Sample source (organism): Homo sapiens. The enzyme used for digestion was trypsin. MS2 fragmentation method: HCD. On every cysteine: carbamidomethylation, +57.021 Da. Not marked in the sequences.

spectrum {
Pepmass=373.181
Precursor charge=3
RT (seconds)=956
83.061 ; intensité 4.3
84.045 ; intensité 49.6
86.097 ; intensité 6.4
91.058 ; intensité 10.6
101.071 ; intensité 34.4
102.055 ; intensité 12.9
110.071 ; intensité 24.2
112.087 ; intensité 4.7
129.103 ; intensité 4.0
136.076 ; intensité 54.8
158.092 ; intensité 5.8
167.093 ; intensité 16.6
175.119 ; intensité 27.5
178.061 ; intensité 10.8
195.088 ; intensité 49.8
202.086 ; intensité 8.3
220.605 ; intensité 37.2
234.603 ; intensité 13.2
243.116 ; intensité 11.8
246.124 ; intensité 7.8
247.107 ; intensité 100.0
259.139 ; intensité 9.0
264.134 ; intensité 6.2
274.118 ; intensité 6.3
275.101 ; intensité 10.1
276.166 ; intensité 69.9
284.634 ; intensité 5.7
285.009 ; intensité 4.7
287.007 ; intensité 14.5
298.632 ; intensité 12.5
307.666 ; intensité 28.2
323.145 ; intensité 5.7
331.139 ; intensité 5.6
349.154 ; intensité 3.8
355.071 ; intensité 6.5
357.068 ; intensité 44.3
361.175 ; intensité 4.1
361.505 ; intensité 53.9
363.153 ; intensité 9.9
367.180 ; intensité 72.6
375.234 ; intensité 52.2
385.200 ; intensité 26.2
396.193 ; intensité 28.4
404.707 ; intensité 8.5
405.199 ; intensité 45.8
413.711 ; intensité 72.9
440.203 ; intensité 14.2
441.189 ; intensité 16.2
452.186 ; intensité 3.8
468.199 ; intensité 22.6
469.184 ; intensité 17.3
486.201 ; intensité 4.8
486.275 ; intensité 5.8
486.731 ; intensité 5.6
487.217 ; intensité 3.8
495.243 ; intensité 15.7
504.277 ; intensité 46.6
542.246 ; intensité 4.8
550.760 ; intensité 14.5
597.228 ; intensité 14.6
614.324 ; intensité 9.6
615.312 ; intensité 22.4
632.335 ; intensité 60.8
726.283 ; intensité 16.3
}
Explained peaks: y1 +R at 175.12 | y2 +T at 276.17 | y3 +V at 375.23 | y4 +E at 504.28 | y5 +Q at 632.34 | y6^2 +H at 385.20 | y7^2 +G at 413.71 | y8^2 +Y at 495.24 | b3 +QYG at 349.15 | y1-NH3 at 158.09 | y2-NH3 at 259.14 | y5-H2O at 614.32 | y5-NH3 at 615.31 | y5-H2O^2 at 307.67 | y7-H2O^2 at 404.71 | y7-NH3^2 at 405.20 | y8-NH3^2 at 486.73 | b2-H2O at 274.12 | b2-NH3 at 275.10 | b3-H2O at 331.14 | b4-H2O at 468.20 | b4-NH3 at 469.18 | b4-H2O^2 at 234.60 | b5-H2O^2 at 298.63 | b6-NH3 at 726.28 | b6-H2O^2 at 363.15 | a1 at 101.07 | a2 at 264.13 | precursor-H2O^3 at 367.18 | internal-GH-CO at 167.09 | internal-GH at 195.09 | internal-GHQ at 323.15 | internal-GHQE at 452.19 | imm. E-H2O at 84.05 | imm. E at 102.06 | imm. H at 110.07 | imm. R-NH3 at 112.09 | imm. Y at 136.08
Best match: QYGHQEVTR (99%)
PTMs: none
Chemical formula: C47H72N16O16
Monoisotopic mass: 1116.5312 Da
Matched intensity: 68%
Bonds covered: 8 of 8
Precursor neutral mass: 1116.521 Da
Peptide ends: one end was not made by the enzyme